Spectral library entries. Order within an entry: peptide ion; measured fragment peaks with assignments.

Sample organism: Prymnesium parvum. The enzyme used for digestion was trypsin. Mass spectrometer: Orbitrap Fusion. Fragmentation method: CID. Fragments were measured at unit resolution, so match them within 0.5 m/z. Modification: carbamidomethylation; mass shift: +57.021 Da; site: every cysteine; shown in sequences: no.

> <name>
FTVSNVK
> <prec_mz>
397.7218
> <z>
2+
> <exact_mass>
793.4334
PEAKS
681.33 181
657.38 259
654.38 117
647.38 1265 = y6
624.33 197
623.34 103
546.35 10000 = y5
545.82 109
542.26 108
541.30 191
537.29 132
536.30 274
495.31 103
447.29 1852 = y4
437.30 149
391.59 119
389.26 211
388.73 5444 = p-H2O 2+
360.23 179 = y3
348.25 360 = b3
330.19 995 = b3-H2O
328.22 151
327.74 233
249.72 114
249.17 4399 = b2
248.79 341
231.15 428 = b2-H2O
221.19 3369 = a2
186.19 107
176.16 1702
171.18 118
120.14 819
Probability correct: 0.99

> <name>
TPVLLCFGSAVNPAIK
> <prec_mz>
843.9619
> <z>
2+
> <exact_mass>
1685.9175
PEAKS
1540.82 1949 = b15
1277.65 5396 = y12 13C
1276.71 5386 = y12
1259.71 4692 = b12
1167.53 3909
1164.64 6602 = y11 13C
1163.63 10000 = y11
1146.64 3105 = b11 13C
1145.54 6089 = b11
1052.38 4744
1004.53 2009 = y10 13C
1003.53 6597 = y10
975.47 1611 = b9
938.80 2131
938.41 1610
938.06 1669
897.29 1720
857.52 2238 = y9 13C
856.57 9248 = y9
834.89 1870 = p-H2O 2+
832.48 2314
831.39 3162 = b7
813.42 2620 = b7-H2O
810.88 3135
808.70 1584
800.41 2213
799.93 1910
799.47 4036 = y8
796.30 2380
712.40 3188 = y7
641.68 2400
641.29 3083 = y6
602.27 1869
542.31 8408 = y5
524.38 6045 = b5
506.33 2390 = b5-H2O
455.36 3428
428.23 5464 = y4
411.23 4927 = b4
298.21 1592 = b3
Probability correct: 0.99